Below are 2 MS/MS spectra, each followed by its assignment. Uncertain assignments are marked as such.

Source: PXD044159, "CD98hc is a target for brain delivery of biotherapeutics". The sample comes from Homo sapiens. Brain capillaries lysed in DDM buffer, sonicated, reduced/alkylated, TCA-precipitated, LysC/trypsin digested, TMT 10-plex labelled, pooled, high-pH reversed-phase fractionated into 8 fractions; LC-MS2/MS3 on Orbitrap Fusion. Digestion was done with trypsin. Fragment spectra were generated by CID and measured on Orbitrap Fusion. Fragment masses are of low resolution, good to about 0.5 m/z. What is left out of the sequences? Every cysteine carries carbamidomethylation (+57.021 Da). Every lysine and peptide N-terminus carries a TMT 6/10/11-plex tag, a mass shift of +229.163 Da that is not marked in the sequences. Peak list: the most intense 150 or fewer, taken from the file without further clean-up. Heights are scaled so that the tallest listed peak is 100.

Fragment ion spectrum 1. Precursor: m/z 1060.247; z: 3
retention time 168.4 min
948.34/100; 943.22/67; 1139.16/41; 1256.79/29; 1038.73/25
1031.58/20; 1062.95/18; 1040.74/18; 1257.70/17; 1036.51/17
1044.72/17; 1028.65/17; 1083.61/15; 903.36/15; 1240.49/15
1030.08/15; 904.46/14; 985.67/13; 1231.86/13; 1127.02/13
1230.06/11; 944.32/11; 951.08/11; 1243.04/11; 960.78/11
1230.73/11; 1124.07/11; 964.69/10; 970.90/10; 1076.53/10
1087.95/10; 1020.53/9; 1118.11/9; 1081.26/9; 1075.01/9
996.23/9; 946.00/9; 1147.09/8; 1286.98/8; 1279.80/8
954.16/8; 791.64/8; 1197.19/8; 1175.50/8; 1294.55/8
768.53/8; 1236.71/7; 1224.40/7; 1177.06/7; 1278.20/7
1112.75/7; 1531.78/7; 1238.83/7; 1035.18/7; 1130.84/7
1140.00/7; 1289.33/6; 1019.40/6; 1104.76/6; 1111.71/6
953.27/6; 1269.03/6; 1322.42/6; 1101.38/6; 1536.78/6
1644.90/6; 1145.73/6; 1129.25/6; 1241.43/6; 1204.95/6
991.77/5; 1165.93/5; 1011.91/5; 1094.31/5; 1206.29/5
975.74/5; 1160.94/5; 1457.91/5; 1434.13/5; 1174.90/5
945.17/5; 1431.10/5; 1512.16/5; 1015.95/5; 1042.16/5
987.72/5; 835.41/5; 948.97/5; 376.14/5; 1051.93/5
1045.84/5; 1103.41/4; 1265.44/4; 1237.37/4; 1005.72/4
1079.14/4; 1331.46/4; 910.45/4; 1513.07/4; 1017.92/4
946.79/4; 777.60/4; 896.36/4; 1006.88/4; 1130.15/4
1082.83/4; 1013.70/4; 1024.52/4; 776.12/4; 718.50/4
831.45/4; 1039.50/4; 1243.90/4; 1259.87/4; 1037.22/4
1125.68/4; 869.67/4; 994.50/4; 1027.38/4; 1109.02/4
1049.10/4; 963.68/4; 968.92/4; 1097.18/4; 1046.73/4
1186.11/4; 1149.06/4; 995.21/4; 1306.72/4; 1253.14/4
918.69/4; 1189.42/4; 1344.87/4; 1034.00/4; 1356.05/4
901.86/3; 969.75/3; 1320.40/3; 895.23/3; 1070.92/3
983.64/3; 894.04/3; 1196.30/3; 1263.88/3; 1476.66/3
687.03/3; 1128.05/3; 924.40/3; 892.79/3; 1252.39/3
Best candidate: FTFYDGPPFATGLPHYGHILAGTIK [probable]
Cleavages seen: 4 of 24
Peaks accounted for: 718.50 = y5, 903.36 = b5, 960.78 = b6, 1040.74 = b17-H2O++, 1118.11 = b18++

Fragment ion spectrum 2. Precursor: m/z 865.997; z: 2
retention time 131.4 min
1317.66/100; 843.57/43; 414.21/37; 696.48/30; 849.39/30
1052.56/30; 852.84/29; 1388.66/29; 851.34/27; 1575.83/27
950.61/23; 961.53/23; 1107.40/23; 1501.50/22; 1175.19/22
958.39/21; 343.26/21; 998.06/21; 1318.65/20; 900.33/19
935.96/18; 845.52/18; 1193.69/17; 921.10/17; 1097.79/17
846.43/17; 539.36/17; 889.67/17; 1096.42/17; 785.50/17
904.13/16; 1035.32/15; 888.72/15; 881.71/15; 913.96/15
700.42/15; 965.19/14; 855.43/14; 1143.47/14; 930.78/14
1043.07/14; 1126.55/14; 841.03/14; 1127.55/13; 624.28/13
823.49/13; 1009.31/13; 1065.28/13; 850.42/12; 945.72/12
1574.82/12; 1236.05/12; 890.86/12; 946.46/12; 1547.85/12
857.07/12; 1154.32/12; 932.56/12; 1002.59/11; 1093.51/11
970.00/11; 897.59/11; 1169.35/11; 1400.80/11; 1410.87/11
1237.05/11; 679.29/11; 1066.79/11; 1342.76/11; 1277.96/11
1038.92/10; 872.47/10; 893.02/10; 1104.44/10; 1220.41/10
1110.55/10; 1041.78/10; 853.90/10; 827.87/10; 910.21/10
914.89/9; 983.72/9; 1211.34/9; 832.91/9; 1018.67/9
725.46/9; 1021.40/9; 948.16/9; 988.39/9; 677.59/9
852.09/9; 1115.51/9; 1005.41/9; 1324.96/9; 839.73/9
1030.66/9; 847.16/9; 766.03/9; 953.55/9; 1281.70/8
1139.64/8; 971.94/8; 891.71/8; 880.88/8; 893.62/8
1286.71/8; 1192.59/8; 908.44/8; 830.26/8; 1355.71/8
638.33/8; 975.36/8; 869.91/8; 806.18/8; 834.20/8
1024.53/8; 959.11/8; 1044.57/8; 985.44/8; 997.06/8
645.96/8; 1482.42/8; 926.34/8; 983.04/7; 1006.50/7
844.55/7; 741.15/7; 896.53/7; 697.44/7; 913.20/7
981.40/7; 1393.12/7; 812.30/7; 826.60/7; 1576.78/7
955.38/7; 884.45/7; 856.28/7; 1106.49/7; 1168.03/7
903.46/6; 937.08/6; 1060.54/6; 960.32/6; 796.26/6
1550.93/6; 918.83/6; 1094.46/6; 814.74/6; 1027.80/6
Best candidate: LAPITYPQGLAMAR [possible]
Peaks accounted for: 343.26 = b1, 414.21 = b2, 624.28 = b4, 725.46 = b5, 843.57 = y8, 844.55 = y8 M+1, 857.07 = precursor-H2O++, 985.44 = b7, 1317.66 = y12, 1318.65 = y12 M+1, 1388.66 = y13